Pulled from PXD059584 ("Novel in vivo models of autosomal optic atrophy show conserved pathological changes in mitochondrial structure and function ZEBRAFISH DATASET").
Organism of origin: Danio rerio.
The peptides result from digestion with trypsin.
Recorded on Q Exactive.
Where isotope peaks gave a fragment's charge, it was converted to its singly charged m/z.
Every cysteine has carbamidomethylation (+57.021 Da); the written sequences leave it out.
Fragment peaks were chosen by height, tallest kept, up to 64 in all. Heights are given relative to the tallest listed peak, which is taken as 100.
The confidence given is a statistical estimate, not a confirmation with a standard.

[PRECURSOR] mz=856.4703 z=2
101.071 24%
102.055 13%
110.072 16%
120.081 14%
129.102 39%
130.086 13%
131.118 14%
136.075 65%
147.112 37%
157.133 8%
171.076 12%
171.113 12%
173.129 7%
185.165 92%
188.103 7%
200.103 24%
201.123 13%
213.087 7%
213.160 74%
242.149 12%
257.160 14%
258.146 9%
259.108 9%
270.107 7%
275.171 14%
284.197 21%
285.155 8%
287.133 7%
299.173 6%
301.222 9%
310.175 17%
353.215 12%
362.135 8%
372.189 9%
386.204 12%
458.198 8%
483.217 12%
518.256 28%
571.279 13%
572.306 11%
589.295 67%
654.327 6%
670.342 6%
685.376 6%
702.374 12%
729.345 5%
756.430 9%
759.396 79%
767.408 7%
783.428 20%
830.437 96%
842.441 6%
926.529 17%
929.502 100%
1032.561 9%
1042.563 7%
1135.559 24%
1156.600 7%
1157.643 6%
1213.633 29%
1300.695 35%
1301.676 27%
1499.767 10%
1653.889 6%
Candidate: IVAQSGNIVAGIANEQK
Confidence: very high, 99%
Lower-ranked matches: none in contention
Modified residues: none
Elemental formula: C73H126N22O25
Calculated monoisotopic mass: 1710.9264 Da
Explained intensity: 70%
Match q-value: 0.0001
Source protein: GMP synthase [glutamine-hydrolyzing] (gmps, B8JLW8)
Protein positions: 165-181
Precursor neutral mass: 1710.926 Da
Residues whose order the peaks leave open: I1-V2, G6-N7, N14-E15
What each peak is: 101.071 = Q immonium; 102.055 = E immonium; 129.102 = y1-H2O; 130.086 = y1-NH3; 147.112 = y1; 171.113 = internal-VA; 185.165 = a2; 200.103 = internal-AQ; 213.160 = b2; 242.149 = internal-AGI; 257.160 = y2-H2O; 258.146 = y2-NH3; 275.171 = y2; 284.197 = b3; 285.155 = internal-GNI; 287.133 = internal-AQS; 299.173 = internal-VAQ; 372.189 = internal-SGNI; 386.204 = y3-H2O; 518.256 = y4; 571.279 = y5-H2O; 589.295 = y5; 670.342 = b7; 702.374 = y6; 759.396 = y7; 783.428 = b8; 830.437 = y8; 929.502 = y9; 1213.633 = y12; 1300.695 = y13; 1499.767 = y15